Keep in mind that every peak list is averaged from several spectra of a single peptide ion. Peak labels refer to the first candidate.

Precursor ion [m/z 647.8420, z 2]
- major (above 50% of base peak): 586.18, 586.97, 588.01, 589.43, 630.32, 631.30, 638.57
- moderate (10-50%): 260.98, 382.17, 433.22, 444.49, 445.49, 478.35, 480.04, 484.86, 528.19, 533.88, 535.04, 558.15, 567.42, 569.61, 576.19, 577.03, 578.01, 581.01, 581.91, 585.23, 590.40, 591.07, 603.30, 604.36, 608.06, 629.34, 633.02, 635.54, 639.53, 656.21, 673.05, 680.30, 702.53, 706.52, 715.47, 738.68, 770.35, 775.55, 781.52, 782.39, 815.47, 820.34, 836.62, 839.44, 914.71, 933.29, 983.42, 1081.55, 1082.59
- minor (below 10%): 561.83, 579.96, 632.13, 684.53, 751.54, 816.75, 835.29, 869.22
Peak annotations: 382.17: b4-H3PO4+ | 589.43: y5+ | 590.40: y5+ M+1 | 591.07: y10++ | 638.57: prec-H2O++ | 684.53: y6-H2O+ | 702.53: y6+ | 706.52: b6+ | 815.47: y7+ | 820.34: b7+ | 914.71: y8+ | 1081.55: y9+
ID: NVS[+79.9663]VLLNITNK
Posterior probability: 99%
Runners-up: none
PTMs: phosphorylation on S3
Formula: C53H96N15O20P
Bonds covered: 7 of 10

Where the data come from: Sample source (organism): Plasmodium falciparum. Fragmentation method: CID. Expect fragment mass errors of up to 0.5 m/z.